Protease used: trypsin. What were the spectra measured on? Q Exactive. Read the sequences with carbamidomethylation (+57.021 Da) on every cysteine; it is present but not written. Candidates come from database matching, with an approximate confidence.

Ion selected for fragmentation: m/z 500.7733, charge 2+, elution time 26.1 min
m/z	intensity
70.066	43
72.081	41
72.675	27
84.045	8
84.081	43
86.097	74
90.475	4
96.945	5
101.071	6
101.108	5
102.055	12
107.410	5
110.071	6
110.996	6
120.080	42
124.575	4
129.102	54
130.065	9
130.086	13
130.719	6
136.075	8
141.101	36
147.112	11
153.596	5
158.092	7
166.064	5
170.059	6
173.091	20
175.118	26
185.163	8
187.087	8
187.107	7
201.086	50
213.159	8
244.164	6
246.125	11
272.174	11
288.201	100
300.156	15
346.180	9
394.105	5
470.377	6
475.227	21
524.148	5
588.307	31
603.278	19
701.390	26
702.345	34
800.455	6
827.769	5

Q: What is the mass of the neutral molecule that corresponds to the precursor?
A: The expression (m/z − 1.00728) × 2 evaluates to 999.532 Da.

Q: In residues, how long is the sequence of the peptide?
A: A total of 9 residues.

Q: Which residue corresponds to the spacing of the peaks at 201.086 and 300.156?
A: The spacing of 99.070 matches valine (V), whose residue mass is 99.068.

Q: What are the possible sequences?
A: AEVLLENGR
Confidence in the match: 99%

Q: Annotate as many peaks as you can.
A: 86.10 -> imm(L/I); 201.09 -> b2; 72.08 -> imm(V); 588.31 -> y5; 175.12 -> y1; 701.39 -> y6; 475.23 -> y4; 173.09 -> a2; 300.16 -> b3; 102.06 -> imm(E); 346.18 -> y3; 84.05 -> imm(E-H2O); 158.09 -> y1-NH3; 800.46 -> y7

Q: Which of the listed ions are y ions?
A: y1, y3, y4, y5, y6 and y7.

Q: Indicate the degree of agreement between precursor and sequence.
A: The m/z calculates to 500.7747, so the error is -2.9 ppm.

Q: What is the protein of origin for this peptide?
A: YhdP central domain-containing protein (NITMOv2_3250, A0A0K2GFA7), residues 931 to 939.